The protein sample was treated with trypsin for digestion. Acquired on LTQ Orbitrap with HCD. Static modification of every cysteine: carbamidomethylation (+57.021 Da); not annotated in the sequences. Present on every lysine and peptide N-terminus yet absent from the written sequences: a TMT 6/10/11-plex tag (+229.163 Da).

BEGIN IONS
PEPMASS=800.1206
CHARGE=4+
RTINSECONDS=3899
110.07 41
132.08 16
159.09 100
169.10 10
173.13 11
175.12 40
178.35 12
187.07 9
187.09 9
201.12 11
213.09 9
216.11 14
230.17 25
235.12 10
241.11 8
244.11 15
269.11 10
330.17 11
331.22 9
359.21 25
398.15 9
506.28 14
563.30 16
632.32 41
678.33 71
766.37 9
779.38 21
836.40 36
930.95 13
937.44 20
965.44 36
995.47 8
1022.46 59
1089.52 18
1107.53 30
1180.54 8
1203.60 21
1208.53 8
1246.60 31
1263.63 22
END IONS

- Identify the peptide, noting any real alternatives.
  #1 EFGDTGEGWETVEMHPAYTEEELRR, almost certain

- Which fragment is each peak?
  110.07: immonium H, 159.09: immonium W, 169.10: PA internal, 173.13: TV-CO internal, 175.12: y(1)+, 187.07: GE internal, 201.12: TV internal, 216.11: GW-CO internal, 230.17: cleaved tag, 235.12: HP internal, 241.11: MH-CO internal, 244.11: GW internal, 269.11: MH internal, 330.17: ETV internal, 331.22: y(2)+, 359.21: b(1)+, 398.15: EMH internal, 506.28: b(2)+, 563.30: b(3)+, 632.32: y(10)++, 678.33: b(4)+, 766.37: y(12)++, 779.38: b(5)+, 836.40: b(6)+, 930.95: y(15)++, 937.44: a(7)+, 965.44: b(7)+, 995.47: y(16)++, 1022.46: b(8)+, 1180.54: a(9)+, 1208.53: b(9)+, 1246.60: y(10)-NH3+, 1263.63: y(10)+

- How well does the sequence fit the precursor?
  Referenced to the computed m/z of 800.1225, the error is -2.4 ppm.